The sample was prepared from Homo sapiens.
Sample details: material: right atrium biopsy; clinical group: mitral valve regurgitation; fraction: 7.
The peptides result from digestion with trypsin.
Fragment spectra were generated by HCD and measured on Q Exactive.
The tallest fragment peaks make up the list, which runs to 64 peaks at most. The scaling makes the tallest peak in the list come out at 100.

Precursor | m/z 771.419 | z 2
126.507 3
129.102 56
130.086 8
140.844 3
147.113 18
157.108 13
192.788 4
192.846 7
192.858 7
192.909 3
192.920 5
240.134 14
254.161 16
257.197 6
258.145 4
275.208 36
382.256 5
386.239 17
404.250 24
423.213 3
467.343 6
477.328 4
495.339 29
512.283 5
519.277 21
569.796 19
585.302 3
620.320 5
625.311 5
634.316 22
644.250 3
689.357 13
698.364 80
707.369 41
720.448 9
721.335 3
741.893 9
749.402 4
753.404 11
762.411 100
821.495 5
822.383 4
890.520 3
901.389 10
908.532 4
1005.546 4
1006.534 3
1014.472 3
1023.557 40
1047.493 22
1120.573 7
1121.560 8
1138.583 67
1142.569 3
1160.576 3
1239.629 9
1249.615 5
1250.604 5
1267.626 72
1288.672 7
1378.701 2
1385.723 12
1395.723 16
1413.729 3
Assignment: RPKLPQTSDDEKK - 99%
Theoretical neutral mass: 1540.8209 Da
Bond coverage: 11 of 12
Protein's organism: Homo sapiens
Neutral mass: 1540.823 Da
Order taken from the database: P5-Q6
What each peak is:
mz,ion
129.102,y1-H2O
130.086,y1-NH3
147.113,y1
240.134,EK-H2O internal
254.161,b2
257.197,y2-H2O
258.145,EK internal
275.208,y2
382.256,b3
386.239,y3-H2O
404.250,y3
467.343,a4
477.328,b4-H2O
495.339,b4
512.283,b9^2+
519.277,y4
569.796,b10^2+
625.311,b11-H2O^2+
644.250,PQTSDD internal
689.357,b12-H2O^2+
698.364,b12^2+
720.448,b6
721.335,y6
762.411,p-H2O^2+
821.495,b7
822.383,y7
890.520,b8-H2O
908.532,b8
1005.546,b9-H2O
1006.534,b9-NH3
1023.557,b9
1047.493,y9
1120.573,b10-H2O
1121.560,b10-NH3
1138.583,b10
1142.569,y10-H2O
1160.576,y10
1239.629,a11
1249.615,b11-H2O
1250.604,b11-NH3
1267.626,b11
1288.672,y11
1378.701,b12-NH3
1385.723,y12
1395.723,b12